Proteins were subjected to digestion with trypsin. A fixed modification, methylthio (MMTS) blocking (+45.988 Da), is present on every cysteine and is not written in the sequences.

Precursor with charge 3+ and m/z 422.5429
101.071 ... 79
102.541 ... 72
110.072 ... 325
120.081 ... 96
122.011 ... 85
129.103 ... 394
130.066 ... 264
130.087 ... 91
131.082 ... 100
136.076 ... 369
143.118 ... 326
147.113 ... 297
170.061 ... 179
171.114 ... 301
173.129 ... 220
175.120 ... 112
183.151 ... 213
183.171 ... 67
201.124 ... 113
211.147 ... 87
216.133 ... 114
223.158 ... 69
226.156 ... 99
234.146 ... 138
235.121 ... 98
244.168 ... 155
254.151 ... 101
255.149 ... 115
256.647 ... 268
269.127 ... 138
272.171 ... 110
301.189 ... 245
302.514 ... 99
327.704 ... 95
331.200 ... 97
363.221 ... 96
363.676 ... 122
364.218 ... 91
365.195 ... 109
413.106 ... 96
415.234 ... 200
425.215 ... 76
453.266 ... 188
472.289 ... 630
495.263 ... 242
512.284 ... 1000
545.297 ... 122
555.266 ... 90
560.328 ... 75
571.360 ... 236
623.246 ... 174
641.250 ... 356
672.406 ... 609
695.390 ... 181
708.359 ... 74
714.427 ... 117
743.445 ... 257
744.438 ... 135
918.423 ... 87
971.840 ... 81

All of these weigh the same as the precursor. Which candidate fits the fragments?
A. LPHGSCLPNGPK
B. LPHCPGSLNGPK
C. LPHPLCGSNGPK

A

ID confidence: very high
Fragment matches: 512.284 [y(5)], 129.103 [y(1)-H2O], 641.250 [b(6)], 110.072 [imm H], 147.113 [y(1)], 256.647 [y(5)²⁺], 301.189 [y(3)], 495.263 [y(5)-NH3], 183.151 [a(2)], 415.234 [y(4)], 623.246 [b(6)-H2O], 244.168 [y(2)], 269.127 [int. PNG], 226.156 [y(2)-H2O], 130.087 [y(1)-NH3], 918.423 [y(9)], 211.147 [b(2)]